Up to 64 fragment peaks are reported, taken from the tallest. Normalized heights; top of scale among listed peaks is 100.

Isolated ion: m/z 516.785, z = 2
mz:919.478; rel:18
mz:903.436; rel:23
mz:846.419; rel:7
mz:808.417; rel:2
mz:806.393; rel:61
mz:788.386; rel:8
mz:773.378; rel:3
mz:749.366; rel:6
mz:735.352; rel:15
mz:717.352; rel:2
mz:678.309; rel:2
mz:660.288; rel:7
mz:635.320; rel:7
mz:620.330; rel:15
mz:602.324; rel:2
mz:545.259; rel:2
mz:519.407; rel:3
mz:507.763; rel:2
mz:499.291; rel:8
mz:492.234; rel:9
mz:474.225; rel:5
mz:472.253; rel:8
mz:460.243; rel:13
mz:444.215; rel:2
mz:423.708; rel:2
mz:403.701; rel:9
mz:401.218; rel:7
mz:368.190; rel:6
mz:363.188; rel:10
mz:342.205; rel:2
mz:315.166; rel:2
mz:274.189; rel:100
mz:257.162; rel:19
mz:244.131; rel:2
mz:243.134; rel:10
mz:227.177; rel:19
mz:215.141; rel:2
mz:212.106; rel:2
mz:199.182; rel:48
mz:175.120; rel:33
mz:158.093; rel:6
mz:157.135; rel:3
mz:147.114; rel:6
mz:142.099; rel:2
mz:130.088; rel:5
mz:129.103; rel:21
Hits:
  ILADKETDK: 0.99
Intensity explained: 50%
Stretches of unproven order: T7-D8
Identified fragments: {"y1": 147.114, "y3": 363.188, "y4": 492.234, "y5": 620.330, "y6": 735.352, "y7": 806.393, "y7 2+": 403.701, "y8": 919.478, "y8 2+": 460.243, "b2": 227.177, "y1-H2O": 129.103, "y1-NH3": 130.088, "y2-H2O": 244.131, "y4-H2O": 474.225, "y5-H2O": 602.324, "y6-H2O": 717.352, "y7-H2O": 788.386, "a2": 199.182, "int(ADK)": 315.166, "int(ADKE)": 444.215}

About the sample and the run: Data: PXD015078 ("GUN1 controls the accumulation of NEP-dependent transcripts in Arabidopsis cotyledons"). Species of origin: Arabidopsis thaliana. The sample: strain: Col-0; genotype: wild type; material: seedlings (cotyledons); treatment: lincomycin; time: 6 days after sowing; extract: soluble protein fraction. The protease used was trypsin. Data acquired on Q Exactive.